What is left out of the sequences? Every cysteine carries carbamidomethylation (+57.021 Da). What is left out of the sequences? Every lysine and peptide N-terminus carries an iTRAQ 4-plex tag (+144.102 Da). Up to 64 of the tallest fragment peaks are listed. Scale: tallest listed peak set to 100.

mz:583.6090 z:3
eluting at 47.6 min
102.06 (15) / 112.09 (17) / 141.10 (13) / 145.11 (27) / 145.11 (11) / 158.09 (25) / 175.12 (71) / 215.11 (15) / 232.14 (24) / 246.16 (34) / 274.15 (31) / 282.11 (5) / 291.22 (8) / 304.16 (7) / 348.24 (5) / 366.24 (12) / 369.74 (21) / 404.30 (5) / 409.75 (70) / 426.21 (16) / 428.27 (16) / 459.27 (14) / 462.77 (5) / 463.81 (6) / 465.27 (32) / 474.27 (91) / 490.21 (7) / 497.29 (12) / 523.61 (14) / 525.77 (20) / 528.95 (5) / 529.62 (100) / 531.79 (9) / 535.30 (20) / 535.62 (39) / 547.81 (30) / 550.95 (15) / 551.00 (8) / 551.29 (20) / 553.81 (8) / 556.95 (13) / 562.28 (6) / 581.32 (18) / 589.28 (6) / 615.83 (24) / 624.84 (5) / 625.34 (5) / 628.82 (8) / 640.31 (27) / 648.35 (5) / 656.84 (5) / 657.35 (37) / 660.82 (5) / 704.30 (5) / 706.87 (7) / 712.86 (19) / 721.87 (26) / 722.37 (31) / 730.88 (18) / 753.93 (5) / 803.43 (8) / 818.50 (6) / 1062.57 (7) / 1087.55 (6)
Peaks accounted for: {"474.27": "y7^2", "175.12": "y1", "409.75": "y6^2", "246.16": "a1", "465.27": "y7-H2O^2", "274.15": "b1", "145.11": "intact tag", "158.09": "y1-NH3", "615.83": "y10-H3PO4^2", "232.14": "y2", "551.29": "p-H3PO4^3 13C", "581.32": "y9^2", "112.09": "immonium R-NH3", "550.95": "p-H3PO4^3", "102.06": "immonium E", "215.11": "y2-NH3", "459.27": "y4", "366.24": "y5^2", "531.79": "y8^2", "1062.57": "y8", "490.21": "b3-H3PO4", "589.28": "b4-H3PO4", "818.50": "y6", "562.28": "p-CH4SO^3", "660.82": "b9-H3PO4^2", "704.30": "b5-H3PO4"}
Peptide: EM[Oxidation]S[Phospho]VDESKQVGR [confident]
Mass error: -0.2 ppm
Bonds covered: 9 of 11
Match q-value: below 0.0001
Organism: Mus musculus
Observed mass: 1747.805 Da

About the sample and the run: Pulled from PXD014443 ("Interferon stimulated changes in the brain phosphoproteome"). Organism of origin: Mus musculus. Sample details: material: primary astrocytes; extract: singly phosphorylated peptides; fraction: 2. The enzyme used for digestion was trypsin. Mass spectrometer: Q Exactive.